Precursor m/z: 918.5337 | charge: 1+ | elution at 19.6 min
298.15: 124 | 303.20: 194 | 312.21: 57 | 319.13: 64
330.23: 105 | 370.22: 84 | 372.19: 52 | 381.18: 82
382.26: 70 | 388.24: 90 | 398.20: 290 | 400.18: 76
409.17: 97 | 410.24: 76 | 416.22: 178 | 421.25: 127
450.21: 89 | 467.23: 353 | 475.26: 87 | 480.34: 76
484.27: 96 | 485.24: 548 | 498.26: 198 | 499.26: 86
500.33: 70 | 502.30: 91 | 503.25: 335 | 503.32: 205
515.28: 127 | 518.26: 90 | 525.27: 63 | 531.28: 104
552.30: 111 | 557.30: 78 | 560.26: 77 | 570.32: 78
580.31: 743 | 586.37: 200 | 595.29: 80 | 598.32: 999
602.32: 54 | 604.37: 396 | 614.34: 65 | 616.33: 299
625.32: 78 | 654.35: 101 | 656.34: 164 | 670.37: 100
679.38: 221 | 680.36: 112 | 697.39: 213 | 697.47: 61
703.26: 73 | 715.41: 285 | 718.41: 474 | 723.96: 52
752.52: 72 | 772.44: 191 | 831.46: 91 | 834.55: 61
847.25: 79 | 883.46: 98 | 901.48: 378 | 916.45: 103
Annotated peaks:
303.20 → y_3+ +VGK
503.32 → y_5+ +SL
604.37 → y_6+ +T
718.41 → y_7+ +N
416.22 → b_4+
503.25 → b_5+ +S
616.33 → b_6+ +L
715.41 → b_7+ +V
772.44 → b_8+ +G
586.37 → y_6-H2O+
398.20 → b_4-H2O+
485.24 → b_5-H2O+
598.32 → b_6-H2O+
697.39 → b_7-H2O+
475.26 → a_5+
901.48 → prec-NH3+
Best candidate: TVNTSLVGK
Certainty: 99%
Next best: n/a
Mods: none; Intensity explained: 50%; Backbone bonds with an ion: 7 of 8; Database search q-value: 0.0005; From protein: Coiled-coil domain-containing protein 66 (CCDC66, A2RUB6); Residues: 124-132; Neutral mass: 917.526 Da; Stretches of unproven order: T1-V2

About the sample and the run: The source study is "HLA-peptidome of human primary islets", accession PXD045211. Material from Homo sapiens was analysed. Sample conditions: material: pancreatic islets; clinical group: non-diabetic donor; treatment: none (untreated); extract: HLA class I-bound peptides (W6/32 immunoprecipitation). Which protease was used? None; the peptides were measured undigested. Data were collected on timsTOF SCP.